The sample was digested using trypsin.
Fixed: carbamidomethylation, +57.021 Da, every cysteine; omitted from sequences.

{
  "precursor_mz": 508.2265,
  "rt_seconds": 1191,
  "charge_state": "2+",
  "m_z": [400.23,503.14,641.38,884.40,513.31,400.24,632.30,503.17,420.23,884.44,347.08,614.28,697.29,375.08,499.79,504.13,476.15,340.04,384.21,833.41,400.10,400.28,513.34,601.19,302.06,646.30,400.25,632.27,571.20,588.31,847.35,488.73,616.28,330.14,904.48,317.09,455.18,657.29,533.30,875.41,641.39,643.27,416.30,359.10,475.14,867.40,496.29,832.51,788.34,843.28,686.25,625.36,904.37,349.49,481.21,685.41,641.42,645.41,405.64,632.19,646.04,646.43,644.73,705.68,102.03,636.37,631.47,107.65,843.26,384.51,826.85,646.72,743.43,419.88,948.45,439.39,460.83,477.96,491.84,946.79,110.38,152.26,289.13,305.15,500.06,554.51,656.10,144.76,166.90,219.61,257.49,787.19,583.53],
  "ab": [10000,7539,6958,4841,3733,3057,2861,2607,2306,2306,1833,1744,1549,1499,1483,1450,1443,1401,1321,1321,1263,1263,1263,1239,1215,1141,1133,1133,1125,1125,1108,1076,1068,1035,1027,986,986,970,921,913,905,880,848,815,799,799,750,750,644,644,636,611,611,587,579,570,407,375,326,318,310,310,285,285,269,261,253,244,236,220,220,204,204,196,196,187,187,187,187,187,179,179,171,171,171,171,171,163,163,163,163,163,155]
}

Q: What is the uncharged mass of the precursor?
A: (m/z − 1.00728) × 2 = 1014.438 Da.

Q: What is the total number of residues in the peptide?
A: Length: 7 residues.

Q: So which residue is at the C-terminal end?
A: R (arginine).

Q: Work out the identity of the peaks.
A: 400.23 is y3, 503.14 is b3, 641.38 is y5, 884.40 is y6, 513.31 is y4, 347.08 is a2, 375.08 is b2, 475.14 is a3, 496.29 is y4-NH3

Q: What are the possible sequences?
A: MY[+79.9663]QIPQR, 98%

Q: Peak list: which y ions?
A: y3, y4, y5 and y6.